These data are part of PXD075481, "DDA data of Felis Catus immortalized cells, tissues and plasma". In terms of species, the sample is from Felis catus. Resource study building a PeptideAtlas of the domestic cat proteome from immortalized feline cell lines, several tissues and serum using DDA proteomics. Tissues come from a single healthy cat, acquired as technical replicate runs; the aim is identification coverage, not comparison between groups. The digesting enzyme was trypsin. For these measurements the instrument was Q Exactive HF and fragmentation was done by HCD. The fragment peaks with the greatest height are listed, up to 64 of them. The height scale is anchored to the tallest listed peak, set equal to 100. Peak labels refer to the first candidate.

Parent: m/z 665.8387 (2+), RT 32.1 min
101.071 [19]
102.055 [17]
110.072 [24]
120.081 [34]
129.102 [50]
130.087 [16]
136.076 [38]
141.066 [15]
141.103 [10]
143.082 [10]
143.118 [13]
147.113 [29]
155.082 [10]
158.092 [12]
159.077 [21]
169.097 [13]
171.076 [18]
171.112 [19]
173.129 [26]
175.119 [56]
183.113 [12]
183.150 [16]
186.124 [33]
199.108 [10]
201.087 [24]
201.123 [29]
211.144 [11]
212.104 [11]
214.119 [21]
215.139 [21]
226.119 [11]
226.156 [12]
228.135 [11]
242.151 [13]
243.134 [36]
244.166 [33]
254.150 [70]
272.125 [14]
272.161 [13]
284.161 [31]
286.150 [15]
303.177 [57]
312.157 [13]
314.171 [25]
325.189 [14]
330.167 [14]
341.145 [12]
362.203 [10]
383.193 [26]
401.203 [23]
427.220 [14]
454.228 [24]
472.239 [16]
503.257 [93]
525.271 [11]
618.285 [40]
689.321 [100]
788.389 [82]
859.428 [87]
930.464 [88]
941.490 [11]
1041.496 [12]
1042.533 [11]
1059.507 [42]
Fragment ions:
- 175.119: y1 +R
- 303.177: y2 +Q
- 503.257: y4 +AE
- 618.285: y5 +D
- 689.321: y6 +A
- 788.389: y7 +V
- 859.428: y8 +A
- 930.464: y9 +A
- 1059.507: y10 +E
- 159.077: b2 +AS
- 272.161: b3 +L
- 401.203: b4 +E
- 472.239: b5 +A
- 158.092: y1-NH3
- 286.150: y2-NH3
- 1041.496: y10-H2O
- 141.066: b2-H2O
- 254.150: b3-H2O
- 383.193: b4-H2O
- 454.228: b5-H2O
- 525.271: b6-H2O
- 244.166: a3
- 143.082: int AA
- 143.118: int AV-CO
- 171.112: int AV
- 173.129: int SL-CO
- 183.113: int SL-H2O
- 201.087: int EA
- 201.123: int SL
- 215.139: int LE-CO
- 242.151: int AAV
- 243.134: int LE
- 272.125: int EAA
- 312.157: int SLE-H2O
- 314.171: int LEA
- 330.167: int SLE
- 101.071: immonium Q
- 102.055: immonium E
Sequences that fit: {"ASLEAAVADAEQR": 0.99}
PTMs: none
Formula: C54H91N17O22
Backbone bonds with an ion: 10 of 12
Protein match: Keratin, type II cytoskeletal 8 (KRT8, A0ABI8AMH6)
Location: 374-386
Measured neutral mass: 1329.663 Da
Residues the ladder does not order: A1-S2, A10-E11